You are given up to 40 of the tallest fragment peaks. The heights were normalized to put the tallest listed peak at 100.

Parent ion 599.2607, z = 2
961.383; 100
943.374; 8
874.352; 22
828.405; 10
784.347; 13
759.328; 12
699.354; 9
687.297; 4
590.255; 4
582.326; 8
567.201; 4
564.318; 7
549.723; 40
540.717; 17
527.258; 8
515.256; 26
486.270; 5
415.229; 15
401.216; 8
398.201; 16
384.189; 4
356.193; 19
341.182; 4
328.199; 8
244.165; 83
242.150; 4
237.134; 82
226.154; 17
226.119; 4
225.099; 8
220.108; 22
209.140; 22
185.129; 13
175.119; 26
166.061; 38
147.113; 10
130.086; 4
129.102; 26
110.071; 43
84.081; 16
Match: VHSDEDNPER (confident, 99%)
Molecular formula: C47H72N16O21 | Theoretical neutral mass: 1196.5058 Da | Intensity explained: 54% | Bonds covered: 7 of 9
Explained peaks: 175.119 y1 +R; 401.216 y3 +PE; 515.256 y4 +N; 759.328 y6 +ED; 874.352 y7 +D; 961.383 y8 +S; 549.723 y9^2 +H; 237.134 b2 +VH; 384.189 y3-NH3; 943.374 y8-H2O; 540.717 y9-H2O^2; 209.140 a2; 590.255 parent-H2O^2; 225.099 internal HS; 110.071 immonium H

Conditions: Organisms in this study: Macaca mulatta and Rattus norvegicus. The digestion used trypsin. Run on Q Exactive.